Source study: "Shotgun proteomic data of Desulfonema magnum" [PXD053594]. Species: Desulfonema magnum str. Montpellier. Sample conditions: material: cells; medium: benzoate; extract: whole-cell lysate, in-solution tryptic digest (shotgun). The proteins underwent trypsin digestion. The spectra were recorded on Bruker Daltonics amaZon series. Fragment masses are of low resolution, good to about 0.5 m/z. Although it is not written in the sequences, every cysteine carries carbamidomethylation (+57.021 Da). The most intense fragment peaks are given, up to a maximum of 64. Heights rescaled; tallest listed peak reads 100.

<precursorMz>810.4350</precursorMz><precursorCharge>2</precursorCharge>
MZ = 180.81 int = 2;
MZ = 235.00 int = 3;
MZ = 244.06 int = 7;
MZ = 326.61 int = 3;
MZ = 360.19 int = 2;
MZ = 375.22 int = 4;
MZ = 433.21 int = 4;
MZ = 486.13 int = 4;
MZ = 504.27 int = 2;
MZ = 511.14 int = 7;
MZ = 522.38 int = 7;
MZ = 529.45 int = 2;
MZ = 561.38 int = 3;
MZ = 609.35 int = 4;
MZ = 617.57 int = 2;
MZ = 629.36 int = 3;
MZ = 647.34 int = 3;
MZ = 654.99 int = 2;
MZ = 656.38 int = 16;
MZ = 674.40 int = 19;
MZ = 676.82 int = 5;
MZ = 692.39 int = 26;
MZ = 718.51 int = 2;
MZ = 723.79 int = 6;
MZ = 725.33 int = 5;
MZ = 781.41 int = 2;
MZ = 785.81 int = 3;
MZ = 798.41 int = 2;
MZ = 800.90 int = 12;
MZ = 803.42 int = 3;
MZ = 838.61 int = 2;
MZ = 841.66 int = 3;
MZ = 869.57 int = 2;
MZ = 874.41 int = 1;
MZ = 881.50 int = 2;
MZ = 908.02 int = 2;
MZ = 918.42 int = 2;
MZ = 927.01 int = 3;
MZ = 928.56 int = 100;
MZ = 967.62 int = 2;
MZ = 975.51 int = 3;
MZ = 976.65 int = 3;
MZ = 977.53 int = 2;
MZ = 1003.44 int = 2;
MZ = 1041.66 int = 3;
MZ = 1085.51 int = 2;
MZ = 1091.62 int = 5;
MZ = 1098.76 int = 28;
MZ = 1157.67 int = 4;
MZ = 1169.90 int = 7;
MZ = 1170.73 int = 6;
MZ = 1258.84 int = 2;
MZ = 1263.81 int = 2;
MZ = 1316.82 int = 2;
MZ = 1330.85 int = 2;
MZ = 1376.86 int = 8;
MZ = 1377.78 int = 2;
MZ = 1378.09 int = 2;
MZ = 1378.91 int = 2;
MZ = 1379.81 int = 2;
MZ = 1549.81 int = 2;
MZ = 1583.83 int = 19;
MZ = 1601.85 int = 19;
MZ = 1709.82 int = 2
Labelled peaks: 244.06 y2+ | 375.22 y3+ | 718.51 y6+ | 928.56 y8+ | 1041.66 y9+ | 1098.76 y10+ | 1169.90 y11+ | 522.38 b5+ | 692.39 b7+ | 1376.86 b13+ | 433.21 b4-H2O+ | 504.27 b5-H2O+ | 561.38 b6-H2O+ | 674.40 b7-H2O+ | 1170.73 y11+ isotope | 1377.78 b13+ isotope
Likeliest peptide: YSTVAGIPITELMPK
Confidence: almost certain
Formula: C74H122N16O22S
Calculated mass: 1618.8640 Da
Precursor mass error: -5.3 ppm
Share of listed intensity explained: 56%
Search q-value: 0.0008
Observed mass: 1618.855 Da
Residues whose order the peaks leave open: Y1-V4, P8-I9, T10-L12, P14-K15